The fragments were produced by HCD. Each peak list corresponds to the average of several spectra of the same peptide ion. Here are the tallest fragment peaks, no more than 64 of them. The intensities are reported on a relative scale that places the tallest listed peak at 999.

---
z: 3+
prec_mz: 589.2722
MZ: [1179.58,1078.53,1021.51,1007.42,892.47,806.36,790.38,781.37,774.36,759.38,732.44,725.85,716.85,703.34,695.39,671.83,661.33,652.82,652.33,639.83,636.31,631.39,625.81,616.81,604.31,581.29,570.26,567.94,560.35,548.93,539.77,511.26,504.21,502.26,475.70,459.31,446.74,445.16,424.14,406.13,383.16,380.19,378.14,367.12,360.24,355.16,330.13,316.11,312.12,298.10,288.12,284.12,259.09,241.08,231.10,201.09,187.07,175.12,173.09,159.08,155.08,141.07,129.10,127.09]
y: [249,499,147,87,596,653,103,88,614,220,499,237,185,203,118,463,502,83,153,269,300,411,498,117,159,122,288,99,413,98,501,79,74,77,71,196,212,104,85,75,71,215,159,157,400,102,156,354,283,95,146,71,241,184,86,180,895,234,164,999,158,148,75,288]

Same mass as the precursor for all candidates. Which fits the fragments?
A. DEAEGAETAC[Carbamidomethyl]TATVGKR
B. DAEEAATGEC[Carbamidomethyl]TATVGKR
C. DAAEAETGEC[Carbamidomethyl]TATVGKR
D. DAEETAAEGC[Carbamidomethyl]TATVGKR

Pick B, DAEEAATGEC[Carbamidomethyl]TATVGKR.

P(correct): 99%
Fragment assignments:
175.12: y1 +R
360.24: y3 +GK
459.31: y4 +V
560.35: y5 +T
631.39: y6 +A
732.44: y7 +T
892.47: y8 +C[Carbamidomethyl]
446.74: y8²⁺
1021.51: y9 +E
511.26: y9²⁺
1078.53: y10 +G
539.77: y10²⁺
1179.58: y11 +T
625.81: y12²⁺ +A
661.33: y13²⁺ +A
725.85: y14²⁺ +E
790.38: y15²⁺ +E
187.07: b2 +DA
316.11: b3 +E
445.16: b4 +E
502.26: y9-H2O²⁺
581.29: y11-H2O²⁺
616.81: y12-H2O²⁺
652.33: y13-H2O²⁺
652.82: y13-NH3²⁺
716.85: y14-H2O²⁺
781.37: y15-H2O²⁺
298.10: b3-H2O
159.08: a2
288.12: a3
155.08: internal-AT-H2O
173.09: internal-AT
201.09: internal-AE
231.10: internal-EE-CO
241.08: internal-EE-H2O
259.09: internal-EE
312.12: internal-AEE-H2O
330.13: internal-AEE